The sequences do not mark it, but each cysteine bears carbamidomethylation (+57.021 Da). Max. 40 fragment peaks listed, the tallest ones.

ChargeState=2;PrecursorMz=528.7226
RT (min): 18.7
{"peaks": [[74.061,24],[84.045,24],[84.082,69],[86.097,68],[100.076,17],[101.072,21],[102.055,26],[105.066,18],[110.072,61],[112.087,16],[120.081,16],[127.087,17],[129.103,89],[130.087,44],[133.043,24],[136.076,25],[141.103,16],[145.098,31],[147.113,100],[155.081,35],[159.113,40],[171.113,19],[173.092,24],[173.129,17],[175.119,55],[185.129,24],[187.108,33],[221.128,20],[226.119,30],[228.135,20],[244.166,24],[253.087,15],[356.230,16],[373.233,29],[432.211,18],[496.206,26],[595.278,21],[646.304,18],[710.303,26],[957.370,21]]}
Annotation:
ion	m/z
y1	147.113
y4	496.206
y5	595.278
y6	710.303
y8	957.370
b2	187.108
y1-H2O	129.103
y1-NH3	130.087
y4-CH4SO	432.211
y6-CH4SO	646.304
a2	159.113
imm K-NH3	84.082
imm C(cam)	133.043
Best match: VSCDVSM(ox)DK
Assignment confidence: confident, 99%
PTMs: oxidation on M7
Chemical formula: C40H69N11O18S2
Theoretical neutral mass: 1055.4263 Da
Share of listed intensity explained: 43%
Organism: Caenorhabditis elegans
Order not fixed by the main ion series: S6-D8

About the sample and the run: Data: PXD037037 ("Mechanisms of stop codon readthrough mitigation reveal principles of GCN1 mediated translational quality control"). Species in the dataset: Caenorhabditis elegans and Homo sapiens. The protease here was trypsin. Which instrument and fragmentation? Q Exactive HF and HCD.